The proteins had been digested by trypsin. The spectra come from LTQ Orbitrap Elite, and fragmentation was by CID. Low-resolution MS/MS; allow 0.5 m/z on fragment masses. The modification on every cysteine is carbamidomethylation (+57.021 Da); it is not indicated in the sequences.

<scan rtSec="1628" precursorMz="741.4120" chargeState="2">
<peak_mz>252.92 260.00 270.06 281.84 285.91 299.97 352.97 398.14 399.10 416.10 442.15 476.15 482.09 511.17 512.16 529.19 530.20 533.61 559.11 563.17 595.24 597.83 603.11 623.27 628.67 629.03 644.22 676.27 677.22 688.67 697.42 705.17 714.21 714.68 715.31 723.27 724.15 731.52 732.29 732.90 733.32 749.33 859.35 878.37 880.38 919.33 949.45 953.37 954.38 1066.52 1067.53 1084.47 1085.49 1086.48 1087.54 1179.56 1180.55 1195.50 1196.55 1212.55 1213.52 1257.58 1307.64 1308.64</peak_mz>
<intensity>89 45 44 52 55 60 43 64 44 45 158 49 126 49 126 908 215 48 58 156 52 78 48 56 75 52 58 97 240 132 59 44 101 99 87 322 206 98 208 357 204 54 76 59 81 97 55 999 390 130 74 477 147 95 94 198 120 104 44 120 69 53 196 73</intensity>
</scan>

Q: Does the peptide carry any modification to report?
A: No, nothing to report.

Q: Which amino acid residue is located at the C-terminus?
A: That is arginine (R).

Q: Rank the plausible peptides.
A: LRQPQQSDLIQR
ID confidence: secure, 99%
Competing matches: none

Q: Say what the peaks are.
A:
  416.10 y3
  529.19 y4
  644.22 y5
  731.52 y6
  859.35 y7
  1084.47 y9
  1212.55 y10
  270.06 b2
  623.27 b5
  953.37 b8
  1066.52 b9
  1179.56 b10
  1307.64 b11
  511.17 y4-H2O
  512.16 y4-NH3
  714.21 y6-NH3
  1195.50 y10-NH3
  595.24 a5
  732.29 parent-H2O(2+)
  530.20 y4 M+1
  954.38 b8 M+1
  1085.49 y9 M+1
  1180.55 b10 M+1
  1196.55 y10-NH3 M+1
  1213.52 y10 M+1
  1308.64 b11 M+1

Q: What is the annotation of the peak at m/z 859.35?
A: m/z: 859.35 | Ion: y7 | Description: the last 7 residues (QSDLIQR), charge 1+